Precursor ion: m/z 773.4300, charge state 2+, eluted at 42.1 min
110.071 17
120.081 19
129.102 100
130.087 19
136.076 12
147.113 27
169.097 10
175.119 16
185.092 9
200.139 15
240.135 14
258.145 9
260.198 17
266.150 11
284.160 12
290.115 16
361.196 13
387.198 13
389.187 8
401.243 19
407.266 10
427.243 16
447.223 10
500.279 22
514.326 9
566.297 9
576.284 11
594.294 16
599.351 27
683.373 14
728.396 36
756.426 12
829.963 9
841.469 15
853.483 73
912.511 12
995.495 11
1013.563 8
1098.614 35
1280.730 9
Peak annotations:
imm. H: 110.071
imm. F: 120.081
y_1-H2O: 129.102
y_1-NH3: 130.087
imm. Y: 136.076
y_1: 147.113
y_2: 260.198
internal PSV-H2O: 266.150
internal PSV: 284.160
b_7-NH3(2+): 387.198
y_3: 407.266
y_7(2+): 427.243
internal PSVY: 447.223
internal PSVYF: 594.294
y_6: 756.426
y_7: 853.483
y_11: 1280.730
Sequence: HQVEAKPSVYFIK (0.90)
Theoretical neutral mass: 1544.8351 Da; Bonds covered: 6 of 12; Stretches of unproven order: H1-Q2, V3-K6, S8-Y10

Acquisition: Origin (species): Homo sapiens. Peptide fragmentation: HCD.